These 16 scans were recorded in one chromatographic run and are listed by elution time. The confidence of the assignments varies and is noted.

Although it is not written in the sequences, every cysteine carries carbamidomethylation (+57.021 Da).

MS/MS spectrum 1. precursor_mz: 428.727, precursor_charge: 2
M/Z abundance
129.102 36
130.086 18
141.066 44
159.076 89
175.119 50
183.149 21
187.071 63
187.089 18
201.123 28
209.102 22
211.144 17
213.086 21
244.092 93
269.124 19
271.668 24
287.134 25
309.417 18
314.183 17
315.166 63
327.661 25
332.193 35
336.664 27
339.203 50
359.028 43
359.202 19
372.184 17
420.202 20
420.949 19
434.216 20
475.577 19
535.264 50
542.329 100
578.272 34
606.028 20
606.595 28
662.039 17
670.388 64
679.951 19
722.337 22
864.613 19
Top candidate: GEGAPIQGK 45%; alternatively other 55%
Measured neutral mass: 855.439 Da
Fragment ions: 542.33 (y5), 244.09 (b3), 159.08 (a2), 670.39 (y7), 315.17 (y3-17), 187.07 (b2), 339.20 (internal PIQ), 129.10 (y1-18), 332.19 (y3), 271.67 (y5^2), 183.15 (internal PI-28), 130.09 (y1-17), 314.18 (y3-18), 211.14 (internal PI)

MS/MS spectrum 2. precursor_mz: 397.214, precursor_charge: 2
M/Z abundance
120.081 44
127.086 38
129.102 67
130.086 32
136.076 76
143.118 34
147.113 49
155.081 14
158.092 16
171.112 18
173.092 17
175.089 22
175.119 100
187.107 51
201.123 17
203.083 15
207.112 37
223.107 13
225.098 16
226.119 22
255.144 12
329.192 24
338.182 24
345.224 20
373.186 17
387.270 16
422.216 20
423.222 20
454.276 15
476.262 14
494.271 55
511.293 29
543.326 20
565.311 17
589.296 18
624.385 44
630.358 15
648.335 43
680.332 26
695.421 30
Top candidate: EAVGVYR 50%; alternatively other 50%
Measured neutral mass: 792.413 Da
Fragment ions: 175.12 (y1), 136.08 (imm. Y), 494.27 (y4), 338.18 (y2), 173.09 (a2), 158.09 (y1-17), 476.26 (y4-18)

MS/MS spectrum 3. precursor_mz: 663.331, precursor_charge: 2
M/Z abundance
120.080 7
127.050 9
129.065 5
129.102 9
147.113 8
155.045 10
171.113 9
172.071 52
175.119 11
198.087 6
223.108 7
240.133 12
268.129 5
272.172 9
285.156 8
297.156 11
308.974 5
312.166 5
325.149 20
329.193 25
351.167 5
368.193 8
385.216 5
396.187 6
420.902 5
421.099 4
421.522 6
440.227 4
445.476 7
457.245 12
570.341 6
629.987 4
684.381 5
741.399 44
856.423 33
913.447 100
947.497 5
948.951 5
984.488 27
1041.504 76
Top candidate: not identified
Measured neutral mass: 1324.647 Da

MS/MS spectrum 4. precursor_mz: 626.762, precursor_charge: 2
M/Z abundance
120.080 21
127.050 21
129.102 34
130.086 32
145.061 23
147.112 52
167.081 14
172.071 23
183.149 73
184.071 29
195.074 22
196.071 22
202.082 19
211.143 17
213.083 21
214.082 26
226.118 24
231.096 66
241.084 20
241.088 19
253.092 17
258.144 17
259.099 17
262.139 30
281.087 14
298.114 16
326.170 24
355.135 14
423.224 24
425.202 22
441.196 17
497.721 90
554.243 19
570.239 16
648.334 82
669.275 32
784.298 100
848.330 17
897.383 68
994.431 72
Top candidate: EEPLDDEYDK 99%
Theoretical neutral mass: 1251.5143 Da | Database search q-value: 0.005 | From protein: Zinc finger MYM-type protein 4 (ZMYM4, Q5VZL5) | Measured neutral mass: 1251.509 Da
Fragment ions: 784.30 (y6), 497.72 (y8^2), 183.15 (internal PL-28), 994.43 (y8), 897.38 (y7), 231.10 (a2), 147.11 (y1), 129.10 (y1-18), 130.09 (y1-17), 669.28 (y5), 262.14 (y2), 326.17 (internal PLD), 425.20 (y3), 241.08 (b2-18), 554.24 (y4), 211.14 (internal PL), 441.20 (internal PLDD), 570.24 (internal PLDDE)

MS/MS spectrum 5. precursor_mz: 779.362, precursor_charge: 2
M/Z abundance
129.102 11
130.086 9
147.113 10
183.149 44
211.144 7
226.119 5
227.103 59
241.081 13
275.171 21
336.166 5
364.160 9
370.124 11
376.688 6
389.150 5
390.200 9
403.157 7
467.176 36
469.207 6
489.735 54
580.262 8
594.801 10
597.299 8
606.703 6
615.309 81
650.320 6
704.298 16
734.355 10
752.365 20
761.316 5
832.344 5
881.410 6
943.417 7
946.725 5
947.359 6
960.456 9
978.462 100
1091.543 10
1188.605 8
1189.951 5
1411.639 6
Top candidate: [Gln->pyro-Glu]-QEEPLPEHPQDGAK 99%
Theoretical neutral mass: 1556.7107 Da | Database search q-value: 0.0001 | From protein: Multidrug and toxin extrusion protein 1 (SLC47A1, Q96FL8) | Measured neutral mass: 1556.709 Da
Fragment ions: 978.46 (y9), 615.31 (y6), 227.10 (internal EP), 489.74 (y9^2), 183.15 (internal PL-28), 467.18 (b4), 275.17 (y3), 752.37 (y7), 704.30 (internal PEHPQD), 241.08 (b2), 129.10 (y1-18), 370.12 (b3), 594.80 (y11^2), 734.36 (y7-18), 147.11 (y1), 1091.54 (y10), 390.20 (y4), 364.16 (internal PEH), 960.46 (y9-18), 130.09 (y1-17), 597.30 (y6-18), 580.26 (b5), 1188.61 (y11), 211.14 (internal PL), 943.42 (b8), 650.32 (y12-18^2), 881.41 (y8), 376.69 (y7^2), 469.21 (internal PQDGA), 226.12 (internal PQ)

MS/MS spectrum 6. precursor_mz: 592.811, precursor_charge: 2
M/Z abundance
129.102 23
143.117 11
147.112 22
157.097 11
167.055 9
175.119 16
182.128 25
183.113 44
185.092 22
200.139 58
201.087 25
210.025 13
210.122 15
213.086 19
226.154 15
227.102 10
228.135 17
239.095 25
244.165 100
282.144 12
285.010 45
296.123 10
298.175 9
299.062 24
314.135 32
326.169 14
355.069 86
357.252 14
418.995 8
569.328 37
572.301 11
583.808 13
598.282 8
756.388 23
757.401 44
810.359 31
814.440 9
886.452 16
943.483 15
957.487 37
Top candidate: unidentified
Measured neutral mass: 1183.607 Da

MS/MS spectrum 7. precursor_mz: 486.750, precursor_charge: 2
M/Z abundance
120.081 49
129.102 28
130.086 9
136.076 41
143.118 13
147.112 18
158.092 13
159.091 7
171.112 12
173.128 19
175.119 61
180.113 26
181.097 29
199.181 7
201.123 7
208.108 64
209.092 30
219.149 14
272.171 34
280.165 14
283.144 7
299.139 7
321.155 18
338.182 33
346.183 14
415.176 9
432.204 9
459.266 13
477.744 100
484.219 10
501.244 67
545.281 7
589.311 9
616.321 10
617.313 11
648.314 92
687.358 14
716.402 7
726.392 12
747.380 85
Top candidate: QPVFYYR 99%
Theoretical neutral mass: 971.4865 Da | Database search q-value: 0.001 | From protein: DnaJ homolog subfamily C member 1 (DNAJC1, Q96KC8) | Measured neutral mass: 971.485 Da
Fragment ions: 477.74 (precursor-18^2), 648.31 (y4), 747.38 (y5), 501.24 (y3), 208.11 (b2-18), 175.12 (y1), 120.08 (imm. F), 136.08 (imm. Y), 338.18 (y2), 209.09 (b2-17), 321.16 (y2-17), 158.09 (y1-17), 617.31 (b5-18), 484.22 (y3-17)

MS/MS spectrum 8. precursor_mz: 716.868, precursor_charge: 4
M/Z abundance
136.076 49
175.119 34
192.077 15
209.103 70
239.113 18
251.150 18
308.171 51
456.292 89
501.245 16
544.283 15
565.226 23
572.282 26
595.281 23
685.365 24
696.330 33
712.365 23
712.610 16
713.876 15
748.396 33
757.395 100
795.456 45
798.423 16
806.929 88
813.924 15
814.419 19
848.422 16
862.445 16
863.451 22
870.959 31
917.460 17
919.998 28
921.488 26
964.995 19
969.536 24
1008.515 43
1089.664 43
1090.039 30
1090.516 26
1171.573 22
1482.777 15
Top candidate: no confident match
Measured neutral mass: 2863.443 Da

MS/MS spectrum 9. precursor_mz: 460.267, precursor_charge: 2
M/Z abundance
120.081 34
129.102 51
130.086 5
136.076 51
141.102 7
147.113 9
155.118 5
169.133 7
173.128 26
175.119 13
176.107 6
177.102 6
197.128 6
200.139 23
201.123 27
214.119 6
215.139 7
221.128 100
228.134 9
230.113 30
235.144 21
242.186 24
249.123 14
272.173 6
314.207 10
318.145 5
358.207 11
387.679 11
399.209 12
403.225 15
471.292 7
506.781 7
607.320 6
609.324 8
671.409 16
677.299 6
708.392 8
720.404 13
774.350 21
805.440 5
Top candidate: KVVDPFSK 35%; alternatively KLAPEFSK 20%; alternatively LPVDIAYK with an M+1 precursor 15%; alternatively other 30%
Measured neutral mass: 918.519 Da
Fragment ions (first sequence): 129.10 (y1-18), 120.08 (imm. F), 147.11 (y1), 130.09 (y1-17)

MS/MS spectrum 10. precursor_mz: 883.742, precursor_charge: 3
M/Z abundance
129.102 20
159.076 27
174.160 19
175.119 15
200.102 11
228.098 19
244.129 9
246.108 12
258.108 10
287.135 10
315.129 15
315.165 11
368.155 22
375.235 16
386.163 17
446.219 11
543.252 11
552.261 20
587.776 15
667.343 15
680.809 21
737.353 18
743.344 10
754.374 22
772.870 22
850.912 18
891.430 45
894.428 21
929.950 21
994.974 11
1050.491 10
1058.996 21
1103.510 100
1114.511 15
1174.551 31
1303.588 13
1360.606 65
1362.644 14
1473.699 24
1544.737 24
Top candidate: none found
Measured neutral mass: 2648.204 Da

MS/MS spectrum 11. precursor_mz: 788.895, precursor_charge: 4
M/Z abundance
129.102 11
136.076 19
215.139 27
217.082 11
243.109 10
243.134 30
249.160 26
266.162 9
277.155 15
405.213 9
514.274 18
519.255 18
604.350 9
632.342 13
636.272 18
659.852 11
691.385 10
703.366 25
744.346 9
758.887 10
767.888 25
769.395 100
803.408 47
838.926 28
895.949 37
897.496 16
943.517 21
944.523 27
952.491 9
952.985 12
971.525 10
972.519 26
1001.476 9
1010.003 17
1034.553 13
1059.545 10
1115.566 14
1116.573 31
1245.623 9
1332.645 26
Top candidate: not identified
Measured neutral mass: 3151.551 Da

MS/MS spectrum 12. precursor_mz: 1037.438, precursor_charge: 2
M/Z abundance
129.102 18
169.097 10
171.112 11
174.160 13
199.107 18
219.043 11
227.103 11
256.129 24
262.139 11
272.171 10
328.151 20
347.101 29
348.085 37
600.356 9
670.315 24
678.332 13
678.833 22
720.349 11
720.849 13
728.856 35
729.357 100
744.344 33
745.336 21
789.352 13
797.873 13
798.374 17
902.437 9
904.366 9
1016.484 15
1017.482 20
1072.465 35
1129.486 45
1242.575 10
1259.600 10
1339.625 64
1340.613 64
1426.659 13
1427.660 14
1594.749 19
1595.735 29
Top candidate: not identified
Measured neutral mass: 2072.861 Da

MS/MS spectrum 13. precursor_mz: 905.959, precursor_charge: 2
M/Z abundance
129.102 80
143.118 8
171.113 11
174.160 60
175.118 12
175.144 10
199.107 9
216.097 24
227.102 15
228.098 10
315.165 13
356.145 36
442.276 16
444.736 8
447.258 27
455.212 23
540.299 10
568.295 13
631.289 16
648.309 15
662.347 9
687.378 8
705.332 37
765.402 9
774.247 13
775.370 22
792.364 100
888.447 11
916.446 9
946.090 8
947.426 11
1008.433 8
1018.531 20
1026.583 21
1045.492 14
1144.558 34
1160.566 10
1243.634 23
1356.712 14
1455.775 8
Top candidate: not identified
Measured neutral mass: 1809.903 Da

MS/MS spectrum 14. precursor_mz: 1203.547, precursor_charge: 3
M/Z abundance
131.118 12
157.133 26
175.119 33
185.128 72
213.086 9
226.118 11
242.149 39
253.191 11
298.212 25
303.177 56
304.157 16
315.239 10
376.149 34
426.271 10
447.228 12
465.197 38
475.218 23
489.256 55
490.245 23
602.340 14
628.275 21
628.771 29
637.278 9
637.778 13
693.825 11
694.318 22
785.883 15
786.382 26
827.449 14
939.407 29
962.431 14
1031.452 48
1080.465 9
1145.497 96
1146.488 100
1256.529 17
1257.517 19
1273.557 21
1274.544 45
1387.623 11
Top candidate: no confident match
Measured neutral mass: 3607.619 Da

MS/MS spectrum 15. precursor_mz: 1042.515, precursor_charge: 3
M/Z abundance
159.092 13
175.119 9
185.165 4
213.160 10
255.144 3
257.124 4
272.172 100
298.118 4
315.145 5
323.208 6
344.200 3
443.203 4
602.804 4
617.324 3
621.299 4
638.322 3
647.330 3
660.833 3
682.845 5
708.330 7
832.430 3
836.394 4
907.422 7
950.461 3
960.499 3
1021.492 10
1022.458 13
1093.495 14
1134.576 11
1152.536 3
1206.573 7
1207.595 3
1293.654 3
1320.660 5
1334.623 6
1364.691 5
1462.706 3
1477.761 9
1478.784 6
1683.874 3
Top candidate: not identified
Measured neutral mass: 3124.523 Da

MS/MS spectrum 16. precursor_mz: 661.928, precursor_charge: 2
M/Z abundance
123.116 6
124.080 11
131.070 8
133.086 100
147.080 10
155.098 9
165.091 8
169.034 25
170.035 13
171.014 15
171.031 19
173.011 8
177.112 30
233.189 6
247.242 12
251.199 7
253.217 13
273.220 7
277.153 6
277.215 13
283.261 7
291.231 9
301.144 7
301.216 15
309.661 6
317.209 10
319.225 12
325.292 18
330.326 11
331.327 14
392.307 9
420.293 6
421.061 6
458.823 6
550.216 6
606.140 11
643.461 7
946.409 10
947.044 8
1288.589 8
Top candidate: no confident match
Measured neutral mass: 1321.841 Da

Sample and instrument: The sample comes from Homo sapiens. Affinity purification–mass spectrometry map of protein interactors for about 400 human solute carrier transporters, each expressed as a doxycycline-inducible strep-HA-tagged bait in HEK 293 cells. This subset holds two biological replicate pulldowns of a single bait, SLC15A3. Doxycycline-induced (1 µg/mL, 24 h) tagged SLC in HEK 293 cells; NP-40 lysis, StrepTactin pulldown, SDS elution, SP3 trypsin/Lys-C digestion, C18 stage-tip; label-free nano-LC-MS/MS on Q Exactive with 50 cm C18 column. The protease here was trypsin. Precursors were fragmented using HCD; instrument: Q Exactive.